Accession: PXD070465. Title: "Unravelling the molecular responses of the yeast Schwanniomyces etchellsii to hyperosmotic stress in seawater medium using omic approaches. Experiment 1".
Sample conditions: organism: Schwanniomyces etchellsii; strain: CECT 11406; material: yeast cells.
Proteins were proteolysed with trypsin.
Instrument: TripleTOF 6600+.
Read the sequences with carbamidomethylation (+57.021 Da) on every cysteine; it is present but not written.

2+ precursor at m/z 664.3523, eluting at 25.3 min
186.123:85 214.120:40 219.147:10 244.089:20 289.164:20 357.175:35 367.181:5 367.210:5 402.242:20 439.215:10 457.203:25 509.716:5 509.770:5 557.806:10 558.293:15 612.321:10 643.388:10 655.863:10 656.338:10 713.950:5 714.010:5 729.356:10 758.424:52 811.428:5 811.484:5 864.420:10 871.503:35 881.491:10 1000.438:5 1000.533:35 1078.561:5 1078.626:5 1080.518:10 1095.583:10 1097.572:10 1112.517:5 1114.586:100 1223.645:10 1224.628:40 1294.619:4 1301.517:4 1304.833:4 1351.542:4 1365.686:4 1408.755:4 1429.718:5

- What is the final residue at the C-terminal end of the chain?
  Arginine (R).

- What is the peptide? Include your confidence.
  NVNEIDQLLNR 99%

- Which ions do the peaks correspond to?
  186.123 → a2
214.120 → b2
289.164 → y2
357.175 → internal NEI
402.242 → y3
457.203 → b4
557.806 → y9++
643.388 → y5
758.424 → y6
871.503 → y7
1000.533 → y8
1097.572 → y9-NH3
1114.586 → y9

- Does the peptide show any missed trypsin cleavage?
  None present.